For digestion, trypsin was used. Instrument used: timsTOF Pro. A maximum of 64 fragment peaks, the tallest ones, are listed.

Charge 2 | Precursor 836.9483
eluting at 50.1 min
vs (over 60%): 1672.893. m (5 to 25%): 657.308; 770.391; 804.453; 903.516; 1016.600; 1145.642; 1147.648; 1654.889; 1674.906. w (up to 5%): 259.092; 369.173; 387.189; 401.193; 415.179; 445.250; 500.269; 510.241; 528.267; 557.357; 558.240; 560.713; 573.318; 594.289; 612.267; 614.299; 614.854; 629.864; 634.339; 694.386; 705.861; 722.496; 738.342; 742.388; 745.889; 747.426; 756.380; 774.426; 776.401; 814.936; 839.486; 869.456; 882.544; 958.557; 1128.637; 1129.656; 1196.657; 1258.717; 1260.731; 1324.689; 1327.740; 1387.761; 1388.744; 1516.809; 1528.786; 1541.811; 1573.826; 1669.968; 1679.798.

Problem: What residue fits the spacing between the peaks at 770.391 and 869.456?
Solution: It works out to 99.065, which fits valine (V) (residue mass 99.068).

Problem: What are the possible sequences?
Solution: {"VGEEIEIVGIRETTK": "99%"}

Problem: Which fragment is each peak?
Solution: precursor 1672.893; y7 804.453; y8 903.516; y10 1145.642; b7 770.391; b6 657.308; y9 1016.600; y14 1573.826; b8 869.456; b5 528.267; b4 415.179; y11++ 629.864; y5 634.339; y13 1516.809; a5 500.269; y6 747.426; y12++ 694.386; y11 1258.717; b5-H2O 510.241; b12 1324.689; y10++ 573.318; y10-NH3 1128.637; a7 742.388; y12 1387.761

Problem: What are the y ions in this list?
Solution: y5, y6, y7, y8, y9, y10, y11, y12, y13 and y14.